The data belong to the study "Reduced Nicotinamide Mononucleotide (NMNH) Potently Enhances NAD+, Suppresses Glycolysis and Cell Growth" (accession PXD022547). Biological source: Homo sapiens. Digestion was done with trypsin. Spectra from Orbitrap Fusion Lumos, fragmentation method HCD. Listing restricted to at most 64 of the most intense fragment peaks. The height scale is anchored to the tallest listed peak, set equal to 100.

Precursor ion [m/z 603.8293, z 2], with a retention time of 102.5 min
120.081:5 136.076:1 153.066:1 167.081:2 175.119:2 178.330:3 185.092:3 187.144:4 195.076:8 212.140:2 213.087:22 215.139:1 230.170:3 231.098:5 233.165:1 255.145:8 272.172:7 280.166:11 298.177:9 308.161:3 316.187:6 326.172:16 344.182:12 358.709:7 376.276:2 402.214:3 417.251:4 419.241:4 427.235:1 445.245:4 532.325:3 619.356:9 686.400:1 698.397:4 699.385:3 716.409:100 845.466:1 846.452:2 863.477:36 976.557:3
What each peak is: {"120.08": "F immonium", "167.08": "internal PS-H2O", "175.12": "y1", "185.09": "internal PS", "187.14": "internal TL-CO", "213.09": "b2-H2O", "215.14": "internal TL", "231.10": "b2", "255.15": "y2-NH3", "272.17": "y2", "280.17": "internal PSL-H2O", "298.18": "internal PSL", "316.19": "a3", "326.17": "b3-H2O", "344.18": "b3", "358.71": "y6++", "402.21": "y3-NH3", "419.24": "y3", "445.25": "internal LFPS", "532.33": "y4", "619.36": "y5", "698.40": "y6-H2O", "699.39": "y6-NH3", "716.41": "y6", "845.47": "y7-H2O", "846.45": "y7-NH3", "863.48": "y7", "976.56": "y8"}
Likeliest peptide: [+42.0106]-STLFPSLFPR
Confidence: near certain, 99%
PTMs: acetylation on the N-terminus; Molecular formula: C58H87N13O15; Calculated monoisotopic mass: 1205.6445 Da; Explained intensity: 90%; Protein match: Anaphase-promoting complex subunit 15 (ANAPC15, P60006); Protein's organism: Homo sapiens; Observed mass: 1205.644 Da; Order taken from the database: S1-T2